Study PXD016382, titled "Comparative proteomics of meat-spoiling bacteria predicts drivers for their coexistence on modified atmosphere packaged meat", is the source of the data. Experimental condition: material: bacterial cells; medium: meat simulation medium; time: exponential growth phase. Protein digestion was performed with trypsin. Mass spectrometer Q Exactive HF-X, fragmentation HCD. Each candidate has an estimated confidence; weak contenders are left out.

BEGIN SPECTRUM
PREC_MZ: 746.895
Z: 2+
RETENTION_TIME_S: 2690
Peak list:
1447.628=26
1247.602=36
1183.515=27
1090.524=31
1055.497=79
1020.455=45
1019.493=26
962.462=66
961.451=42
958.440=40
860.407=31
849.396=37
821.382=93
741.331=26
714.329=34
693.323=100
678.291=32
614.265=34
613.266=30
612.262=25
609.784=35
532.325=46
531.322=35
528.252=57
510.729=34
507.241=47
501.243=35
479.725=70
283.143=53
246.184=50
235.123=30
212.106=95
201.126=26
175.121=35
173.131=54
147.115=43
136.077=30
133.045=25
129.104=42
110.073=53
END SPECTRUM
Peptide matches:
#1 TRFEDVVDGVEVK (0.80)
Matched peaks: 129.104 [y(1)-H2O+], 147.115 [y(1)+], 246.184 [y(2)+], 501.243 [b(9)-H2O++], 531.322 [y(5)+], 962.462 [b(8)+], 1019.493 [b(9)+], 1247.602 [b(11)+]